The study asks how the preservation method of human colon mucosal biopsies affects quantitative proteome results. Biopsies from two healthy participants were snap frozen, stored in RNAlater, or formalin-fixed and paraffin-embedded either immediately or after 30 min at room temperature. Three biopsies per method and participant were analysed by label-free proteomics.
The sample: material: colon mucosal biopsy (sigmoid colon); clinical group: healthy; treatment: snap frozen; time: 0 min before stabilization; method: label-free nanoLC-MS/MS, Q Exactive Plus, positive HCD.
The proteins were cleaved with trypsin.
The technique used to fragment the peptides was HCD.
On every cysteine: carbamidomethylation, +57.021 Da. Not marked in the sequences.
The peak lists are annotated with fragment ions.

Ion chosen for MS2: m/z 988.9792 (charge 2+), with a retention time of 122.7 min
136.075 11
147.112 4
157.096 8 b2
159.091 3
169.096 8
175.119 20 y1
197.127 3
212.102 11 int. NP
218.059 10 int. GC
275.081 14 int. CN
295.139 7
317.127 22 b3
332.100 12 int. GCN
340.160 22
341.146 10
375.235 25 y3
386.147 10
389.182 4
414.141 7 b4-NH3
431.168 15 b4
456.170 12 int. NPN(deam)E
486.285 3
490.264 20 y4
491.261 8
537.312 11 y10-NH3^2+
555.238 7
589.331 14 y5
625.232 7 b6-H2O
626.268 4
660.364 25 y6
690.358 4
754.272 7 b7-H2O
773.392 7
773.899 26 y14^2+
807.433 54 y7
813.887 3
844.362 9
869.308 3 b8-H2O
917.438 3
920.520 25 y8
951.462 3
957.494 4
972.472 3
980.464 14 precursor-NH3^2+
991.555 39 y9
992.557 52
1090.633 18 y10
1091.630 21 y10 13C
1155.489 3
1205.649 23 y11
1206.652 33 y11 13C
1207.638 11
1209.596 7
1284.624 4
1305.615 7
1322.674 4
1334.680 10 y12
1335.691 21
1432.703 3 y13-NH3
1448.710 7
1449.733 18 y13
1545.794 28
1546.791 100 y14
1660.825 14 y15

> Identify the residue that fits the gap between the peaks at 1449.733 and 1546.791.
The two peaks differ by 97.058; this matches proline (P), residue mass 97.053.

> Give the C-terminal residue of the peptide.
Arginine (R)

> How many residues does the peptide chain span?
18 residues in total.

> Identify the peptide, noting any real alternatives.
  VGCNPN(deam)EDVAIFAVDSLR: fairly high, 85%
  VGCNPNEDVAIFAVDSLR isolated at M+1: very low, 5%
Either deamidation, or the instrument picked a heavier isotope.

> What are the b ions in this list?
b2, b3 and b4.